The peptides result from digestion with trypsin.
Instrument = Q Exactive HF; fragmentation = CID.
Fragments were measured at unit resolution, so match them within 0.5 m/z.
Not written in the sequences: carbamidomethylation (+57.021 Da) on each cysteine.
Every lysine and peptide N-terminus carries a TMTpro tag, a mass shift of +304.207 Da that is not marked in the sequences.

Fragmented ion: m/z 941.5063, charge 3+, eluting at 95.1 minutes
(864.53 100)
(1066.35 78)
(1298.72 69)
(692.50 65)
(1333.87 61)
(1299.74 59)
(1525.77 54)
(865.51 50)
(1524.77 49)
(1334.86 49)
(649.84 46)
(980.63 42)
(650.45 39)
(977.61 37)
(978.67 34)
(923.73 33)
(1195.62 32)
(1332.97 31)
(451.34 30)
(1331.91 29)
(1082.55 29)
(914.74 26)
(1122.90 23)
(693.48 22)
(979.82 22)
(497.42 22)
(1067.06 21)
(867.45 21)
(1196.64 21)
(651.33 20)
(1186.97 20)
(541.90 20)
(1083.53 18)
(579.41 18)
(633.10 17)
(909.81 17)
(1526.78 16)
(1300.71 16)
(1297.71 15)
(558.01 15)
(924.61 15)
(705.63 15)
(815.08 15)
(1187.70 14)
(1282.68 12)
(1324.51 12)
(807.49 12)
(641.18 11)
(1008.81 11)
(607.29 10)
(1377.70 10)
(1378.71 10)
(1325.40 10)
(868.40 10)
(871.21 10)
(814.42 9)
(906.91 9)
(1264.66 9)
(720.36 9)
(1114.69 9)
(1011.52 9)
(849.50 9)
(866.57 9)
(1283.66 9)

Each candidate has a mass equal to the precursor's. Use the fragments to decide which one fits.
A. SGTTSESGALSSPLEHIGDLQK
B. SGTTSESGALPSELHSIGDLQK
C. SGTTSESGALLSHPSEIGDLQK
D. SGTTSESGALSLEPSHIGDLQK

Pick D, SGTTSESGALSLEPSHIGDLQK.

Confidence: firm, 99%
Assignments:
- y5+, 864.53
- b19++, 1066.35
- y9+, 1298.72
- y3+, 692.50
- y9+ isotope, 1299.74
- b13+ isotope, 1525.77
- y5+ isotope, 865.51
- b13+, 1524.77
- y9++, 649.84
- y6+, 977.61
- b16++, 923.73
- b10+, 1195.62
- y1+, 451.34
- b9+, 1082.55
- b20++, 1122.90
- y3+ isotope, 693.48
- b6+, 867.45
- b10+ isotope, 1196.64
- b9+ isotope, 1083.53
- y2+, 579.41
- y7++, 558.01
- y20++, 1187.70
- b11+, 1282.68
- y4+, 807.49
- b18++, 1008.81
- b12-H2O+, 1377.70
- b12-H2O+ isotope, 1378.71
- b6+ isotope, 868.40
- y13++, 871.21
- y12++, 814.42
- y14++, 906.91
- b11-H2O+, 1264.66
- b5-H2O+, 720.36
- y7+, 1114.69
- b8+, 1011.52
- b6-H2O+, 849.50
- b11+ isotope, 1283.66